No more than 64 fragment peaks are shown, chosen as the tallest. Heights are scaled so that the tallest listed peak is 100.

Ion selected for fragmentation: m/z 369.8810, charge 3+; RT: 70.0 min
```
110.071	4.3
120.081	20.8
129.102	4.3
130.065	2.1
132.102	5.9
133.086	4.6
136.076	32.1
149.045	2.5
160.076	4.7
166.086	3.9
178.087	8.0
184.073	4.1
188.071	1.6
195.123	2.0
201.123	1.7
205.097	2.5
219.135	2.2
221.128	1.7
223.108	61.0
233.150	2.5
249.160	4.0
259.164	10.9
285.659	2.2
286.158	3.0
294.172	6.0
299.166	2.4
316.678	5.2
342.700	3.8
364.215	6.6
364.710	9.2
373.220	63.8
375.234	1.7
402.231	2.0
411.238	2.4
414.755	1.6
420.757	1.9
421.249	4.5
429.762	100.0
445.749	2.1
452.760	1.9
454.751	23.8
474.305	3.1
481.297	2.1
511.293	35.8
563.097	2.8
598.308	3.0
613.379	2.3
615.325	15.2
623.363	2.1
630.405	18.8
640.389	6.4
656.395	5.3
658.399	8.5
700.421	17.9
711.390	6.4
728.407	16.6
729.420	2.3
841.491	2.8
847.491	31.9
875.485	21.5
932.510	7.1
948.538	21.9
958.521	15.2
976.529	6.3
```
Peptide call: RSRNTIFTL (99%)
Modifications: none; Monoisotopic mass: 1106.6196 Da; Precursor error: +1.4 ppm; Explained intensity: 29%; Backbone bonds with an ion: 4 of 8; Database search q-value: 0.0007; Protein: Vacuolar protein sorting-associated protein 52 homolog (VPS52, Q8N1B4); Residues: 339-347; Organism: Homo sapiens; Observed mass: 1106.621 Da; Stretches of unproven order: R1-T5
Peak assignments:
132.102	y1+
233.150	y2+
615.325	b5+
728.407	b6+
364.710	b6++
875.485	b7+
976.529	b8+
598.308	b5-NH3+
299.166	b5-H2O++
711.390	b6-NH3+
958.521	b8-H2O+
700.421	a6+
847.491	a7+
948.538	a8+
120.081	immonium F

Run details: Organism(s): Homo sapiens. Experimental condition: material: primary tumor tissue (colon); clinical group: colorectal adenocarcinoma; extract: HLA class I peptides (W6/32 immunoprecipitation). No protease was added before measurement. MS instrument: Orbitrap Ascend.